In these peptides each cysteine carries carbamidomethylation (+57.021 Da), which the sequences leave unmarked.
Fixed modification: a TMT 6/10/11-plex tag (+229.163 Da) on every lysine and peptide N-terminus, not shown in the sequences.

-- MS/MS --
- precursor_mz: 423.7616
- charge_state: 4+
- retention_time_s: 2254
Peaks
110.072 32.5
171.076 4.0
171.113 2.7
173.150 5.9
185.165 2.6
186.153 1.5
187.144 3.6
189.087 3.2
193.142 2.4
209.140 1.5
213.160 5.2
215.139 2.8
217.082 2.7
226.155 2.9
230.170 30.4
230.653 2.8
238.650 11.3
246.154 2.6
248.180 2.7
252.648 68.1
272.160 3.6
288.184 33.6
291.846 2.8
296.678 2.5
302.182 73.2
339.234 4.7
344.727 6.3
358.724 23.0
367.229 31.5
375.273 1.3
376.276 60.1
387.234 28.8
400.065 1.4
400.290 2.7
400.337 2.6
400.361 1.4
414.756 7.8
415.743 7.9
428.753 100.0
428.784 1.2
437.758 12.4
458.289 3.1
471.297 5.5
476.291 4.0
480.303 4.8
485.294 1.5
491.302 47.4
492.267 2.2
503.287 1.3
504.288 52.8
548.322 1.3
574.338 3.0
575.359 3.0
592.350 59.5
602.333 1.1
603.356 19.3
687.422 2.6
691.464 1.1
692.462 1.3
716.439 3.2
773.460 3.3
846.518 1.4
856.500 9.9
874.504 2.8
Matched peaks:
m/z 110.072: H immonium
m/z 171.113: LG internal
m/z 185.165: VL-28 internal
m/z 187.144: TI-28 internal
m/z 189.087: TD-28 internal
m/z 213.160: VL internal
m/z 215.139: TI internal
m/z 217.082: TD internal
m/z 230.170: cleaved tag
m/z 246.154: y2^2
m/z 252.648: b2^2
m/z 272.160: LGT internal
m/z 296.678: y3^2
m/z 302.182: b3^2
m/z 339.234: a1
m/z 358.724: b4^2
m/z 367.229: b1
m/z 376.276: y1
m/z 387.234: b5^2
m/z 428.753: b6-18^2
m/z 437.758: b6^2
m/z 476.291: a2
m/z 485.294: b7-18^2
m/z 491.302: y2
m/z 504.288: b2
m/z 574.338: y3-18
m/z 575.359: a3
m/z 592.350: y3
m/z 603.356: b3
m/z 687.422: y4-18
m/z 716.439: b4
m/z 773.460: b5
m/z 846.518: p^2
m/z 856.500: b6-18
m/z 874.504: b6
Possible sequences:
1. HHVLGTIITDK (prob. 99%)
Modifications: only the fixed ones | Molecular formula: C71[13C]8H132N18[15N]2O20 | Mass error: +2.2 ppm | Explained intensity: 85% | Cleavages seen: 9 of 10 | Order not fixed by the main ion series: none

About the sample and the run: The sample was obtained from Rattus norvegicus. Enzyme used for proteolysis: trypsin. Acquisition: HCD on Q Exactive.